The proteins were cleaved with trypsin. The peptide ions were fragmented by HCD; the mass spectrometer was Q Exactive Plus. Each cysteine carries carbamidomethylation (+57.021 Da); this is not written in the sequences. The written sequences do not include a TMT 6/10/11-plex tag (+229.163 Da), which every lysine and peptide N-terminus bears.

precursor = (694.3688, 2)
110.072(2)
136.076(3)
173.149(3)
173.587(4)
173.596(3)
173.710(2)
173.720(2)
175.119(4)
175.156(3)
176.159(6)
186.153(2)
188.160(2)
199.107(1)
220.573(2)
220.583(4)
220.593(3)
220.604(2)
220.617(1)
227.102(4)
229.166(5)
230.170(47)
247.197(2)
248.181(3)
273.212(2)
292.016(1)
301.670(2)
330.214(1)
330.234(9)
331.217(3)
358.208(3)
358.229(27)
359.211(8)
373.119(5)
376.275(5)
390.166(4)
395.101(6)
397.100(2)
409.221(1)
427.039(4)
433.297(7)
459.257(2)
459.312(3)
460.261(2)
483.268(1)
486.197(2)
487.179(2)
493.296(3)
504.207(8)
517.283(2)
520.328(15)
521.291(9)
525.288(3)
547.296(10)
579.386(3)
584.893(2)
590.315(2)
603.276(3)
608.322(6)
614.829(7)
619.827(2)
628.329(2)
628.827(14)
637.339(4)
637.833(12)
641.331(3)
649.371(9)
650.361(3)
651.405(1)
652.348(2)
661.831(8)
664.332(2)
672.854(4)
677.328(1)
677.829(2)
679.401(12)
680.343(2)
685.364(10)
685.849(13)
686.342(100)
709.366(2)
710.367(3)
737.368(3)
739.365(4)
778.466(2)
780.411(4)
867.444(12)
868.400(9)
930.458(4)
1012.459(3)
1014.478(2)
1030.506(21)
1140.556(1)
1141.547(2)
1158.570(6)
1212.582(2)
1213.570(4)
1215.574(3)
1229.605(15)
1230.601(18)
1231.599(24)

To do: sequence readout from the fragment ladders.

A neutral mass of 1386.723 Da follows from the precursor at m/z 694.3688 with charge 2+.

The y series goes from the C-terminus, and its starting value is water plus a proton (19.018):
y1 376.275: +357.257 = K(+229.16)
y2 433.297: +57.022 = G
y3 520.328: +87.031 = S
y4 649.371: +129.043 = E
y5 780.411: +131.040 = M
y6 867.444: +87.033 = S
y7 1030.506: +163.062 = Y
From the end of the y ladder to the whole peptide (MH+): 357.22 = Q with the terminal +229.16

Stepping through the b ions from the N-terminus, beginning from a proton (1.007):
b1 358.229: +357.222 = Q with the terminal +229.16
b2 521.291: +163.062 = Y
b3 608.322: +87.031 = S
b4 739.365: +131.043 = M
b5 868.400: +129.035 = E
b7 1012.459: +144.059 = possibly G + S (order not shown)
MH+ - H2O - last b ion: 357.26 = K(+229.16)

QYSMESGK, calculated mass 1386.722 Da, is the peptide that was matched.

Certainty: very high
Fragment matches: 136.076 = immonium Y | 230.170 = intact tag | 330.234 = a1 | 358.229 = b1 | 376.275 = y1 | 433.297 = y2 | 493.296 = a2 | 520.328 = y3 | 521.291 = b2 | 590.315 = b3-H2O | 608.322 = b3 | 649.371 = y4 | 685.364 = parent-H2O++ | 685.849 = parent-NH3++ | 739.365 = b4 | 780.411 = y5 | 867.444 = y6 | 868.400 = b5 | 1012.459 = b7 | 1030.506 = y7